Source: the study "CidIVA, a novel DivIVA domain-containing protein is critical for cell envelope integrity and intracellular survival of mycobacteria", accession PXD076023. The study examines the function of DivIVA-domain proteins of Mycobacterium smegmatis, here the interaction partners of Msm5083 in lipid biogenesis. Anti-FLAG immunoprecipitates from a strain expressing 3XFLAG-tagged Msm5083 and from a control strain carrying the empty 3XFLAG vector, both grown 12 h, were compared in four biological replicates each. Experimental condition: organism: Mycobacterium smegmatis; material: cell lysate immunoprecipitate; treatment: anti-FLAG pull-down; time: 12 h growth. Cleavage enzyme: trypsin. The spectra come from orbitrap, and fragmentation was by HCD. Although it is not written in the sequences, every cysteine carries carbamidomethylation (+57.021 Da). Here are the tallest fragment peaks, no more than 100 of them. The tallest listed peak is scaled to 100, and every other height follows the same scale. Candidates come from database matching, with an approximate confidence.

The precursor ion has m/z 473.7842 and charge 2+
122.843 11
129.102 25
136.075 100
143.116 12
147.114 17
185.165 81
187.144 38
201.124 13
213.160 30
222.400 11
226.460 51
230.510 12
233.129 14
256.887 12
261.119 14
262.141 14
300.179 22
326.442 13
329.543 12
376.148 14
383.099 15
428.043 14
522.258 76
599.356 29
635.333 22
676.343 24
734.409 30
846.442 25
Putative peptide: VIVLPYDK - 0.99
Chemical formula: C46H75N9O12
Monoisotopic mass: 945.5535 Da
Error: +0.3 ppm
Backbone bonds with an ion: 4 of 7
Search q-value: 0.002
Observed mass: 945.554 Da
What each peak is:
147.114	y1
262.141	y2
522.258	y4
734.409	y6
213.160	b2
129.102	y1-H2O
185.165	a2
376.148	int(PYD)
136.075	imm Y